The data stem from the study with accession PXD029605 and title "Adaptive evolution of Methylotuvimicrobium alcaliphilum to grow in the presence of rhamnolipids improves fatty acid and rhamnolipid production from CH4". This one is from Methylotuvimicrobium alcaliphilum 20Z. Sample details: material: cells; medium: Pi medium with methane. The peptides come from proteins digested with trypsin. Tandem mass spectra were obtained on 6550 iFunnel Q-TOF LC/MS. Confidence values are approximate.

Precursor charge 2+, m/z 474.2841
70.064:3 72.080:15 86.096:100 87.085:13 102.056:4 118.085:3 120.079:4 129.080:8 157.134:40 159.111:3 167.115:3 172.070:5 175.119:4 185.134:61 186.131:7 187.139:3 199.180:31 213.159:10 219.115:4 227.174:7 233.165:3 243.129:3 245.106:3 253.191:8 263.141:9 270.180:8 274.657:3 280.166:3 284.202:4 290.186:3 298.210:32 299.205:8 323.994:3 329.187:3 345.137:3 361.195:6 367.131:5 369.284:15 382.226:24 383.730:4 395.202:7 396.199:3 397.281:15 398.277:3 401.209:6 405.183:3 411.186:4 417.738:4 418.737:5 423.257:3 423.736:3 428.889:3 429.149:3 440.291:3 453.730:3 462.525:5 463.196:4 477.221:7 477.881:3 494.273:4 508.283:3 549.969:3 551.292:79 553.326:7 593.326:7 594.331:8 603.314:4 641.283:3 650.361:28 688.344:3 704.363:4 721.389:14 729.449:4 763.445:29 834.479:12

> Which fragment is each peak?
175.119 = y1 | 395.202 = y3 | 494.273 = y4 | 551.292 = y5 | 650.361 = y6 | 763.445 = y7 | 382.226 = y7(2+) | 834.479 = y8 | 298.210 = b3 | 397.281 = b4 | 167.115 = b2-H2O | 157.134 = a2 | 369.284 = a4 | 213.159 = int(LV) | 270.180 = int(LVG) | 72.080 = imm(V) | 86.096 = imm(L/I)

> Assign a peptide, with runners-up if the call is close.
LALVGVGYR
Assignment confidence: very strong, 99%
Runners-up: -

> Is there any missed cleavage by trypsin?
No missed sites.

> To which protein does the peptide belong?
Large ribosomal subunit protein uL6 (rplF, G4STK3), residues 87 to 95.

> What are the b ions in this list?
b3 and b4.

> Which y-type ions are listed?
y1, y3, y4, y5, y6, y7 and y8.